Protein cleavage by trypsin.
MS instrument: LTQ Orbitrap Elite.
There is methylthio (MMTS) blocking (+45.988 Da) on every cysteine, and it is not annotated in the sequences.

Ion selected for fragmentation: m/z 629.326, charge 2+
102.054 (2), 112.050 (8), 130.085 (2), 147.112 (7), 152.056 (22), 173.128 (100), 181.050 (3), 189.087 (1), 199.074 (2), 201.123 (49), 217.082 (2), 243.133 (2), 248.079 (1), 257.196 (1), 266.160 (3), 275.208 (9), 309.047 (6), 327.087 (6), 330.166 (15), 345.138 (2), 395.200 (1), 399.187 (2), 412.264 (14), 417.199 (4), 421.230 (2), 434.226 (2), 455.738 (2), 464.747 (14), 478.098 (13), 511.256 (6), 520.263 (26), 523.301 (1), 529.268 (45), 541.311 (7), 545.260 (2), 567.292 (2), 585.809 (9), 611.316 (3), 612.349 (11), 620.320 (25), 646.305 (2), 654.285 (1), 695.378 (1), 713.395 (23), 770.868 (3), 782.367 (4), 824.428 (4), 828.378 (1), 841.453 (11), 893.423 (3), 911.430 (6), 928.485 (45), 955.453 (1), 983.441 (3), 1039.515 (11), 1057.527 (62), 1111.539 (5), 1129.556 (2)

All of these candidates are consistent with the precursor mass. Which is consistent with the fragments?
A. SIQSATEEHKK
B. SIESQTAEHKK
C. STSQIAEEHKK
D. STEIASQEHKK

B: SIESQTAEHKK. The counts of b and y ions that match are 10 for A, 20 for B, 8 for C and 8 for D.

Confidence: 99%
Peak assignments:
102.054,Imm-E
130.085,y1-NH3
147.112,y1
173.128,a2
189.087,ES-CO internal
201.123,b2
217.082,ES internal
243.133,IE internal
257.196,y2-H2O
266.160,HK internal
275.208,y2
330.166,b3
345.138,ESQ internal
399.187,b4-H2O
412.264,y3
417.199,b4
421.230,y7 2+
455.738,y8-H2O 2+
464.747,y8 2+
520.263,y9-H2O 2+
523.301,y4-H2O
529.268,y9 2+
541.311,y4
545.260,b5
585.809,y10 2+
612.349,y5
620.320,precursor-H2O 2+
646.305,b6
695.378,y6-H2O
713.395,y6
824.428,y7-NH3
828.378,b8-H2O
841.453,y7
928.485,y8
955.453,a9
983.441,b9
1039.515,y9-H2O
1057.527,y9
1111.539,b10